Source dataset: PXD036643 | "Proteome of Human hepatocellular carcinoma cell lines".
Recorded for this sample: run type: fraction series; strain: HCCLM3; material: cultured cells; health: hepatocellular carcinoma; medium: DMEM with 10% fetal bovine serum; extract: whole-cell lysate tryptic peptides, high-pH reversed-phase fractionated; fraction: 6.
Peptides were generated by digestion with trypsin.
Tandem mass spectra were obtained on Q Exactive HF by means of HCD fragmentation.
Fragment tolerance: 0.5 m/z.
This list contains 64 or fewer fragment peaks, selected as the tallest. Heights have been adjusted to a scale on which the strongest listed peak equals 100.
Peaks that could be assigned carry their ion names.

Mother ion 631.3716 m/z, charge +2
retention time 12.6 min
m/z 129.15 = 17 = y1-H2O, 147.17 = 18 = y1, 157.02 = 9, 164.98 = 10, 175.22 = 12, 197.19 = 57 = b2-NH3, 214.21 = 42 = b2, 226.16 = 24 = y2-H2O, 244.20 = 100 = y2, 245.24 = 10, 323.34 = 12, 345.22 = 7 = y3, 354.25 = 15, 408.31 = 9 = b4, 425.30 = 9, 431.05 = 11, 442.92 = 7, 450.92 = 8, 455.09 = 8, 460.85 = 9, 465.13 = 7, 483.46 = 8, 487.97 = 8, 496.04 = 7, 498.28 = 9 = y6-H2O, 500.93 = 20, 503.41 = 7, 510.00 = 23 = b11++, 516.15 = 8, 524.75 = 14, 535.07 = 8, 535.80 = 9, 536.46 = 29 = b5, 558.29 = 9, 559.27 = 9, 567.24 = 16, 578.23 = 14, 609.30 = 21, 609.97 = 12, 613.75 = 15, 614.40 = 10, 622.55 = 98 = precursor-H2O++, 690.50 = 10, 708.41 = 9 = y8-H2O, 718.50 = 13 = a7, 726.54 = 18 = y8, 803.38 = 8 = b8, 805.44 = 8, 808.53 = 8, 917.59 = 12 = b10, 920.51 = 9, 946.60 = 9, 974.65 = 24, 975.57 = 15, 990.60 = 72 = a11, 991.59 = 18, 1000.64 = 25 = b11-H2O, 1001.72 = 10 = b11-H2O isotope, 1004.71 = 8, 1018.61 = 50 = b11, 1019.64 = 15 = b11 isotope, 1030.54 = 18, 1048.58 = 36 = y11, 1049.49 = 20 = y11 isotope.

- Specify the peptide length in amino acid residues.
  It contains 13 residues.

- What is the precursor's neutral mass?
  1260.729 Da, found by subtracting 1.00728 from the m/z and multiplying the difference by 2.

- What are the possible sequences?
  GRPPKPLGGGTPK, probability 99%

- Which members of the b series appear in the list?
  b2, b4, b5, b8, b10 and b11.

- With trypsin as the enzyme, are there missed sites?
  Count: 0.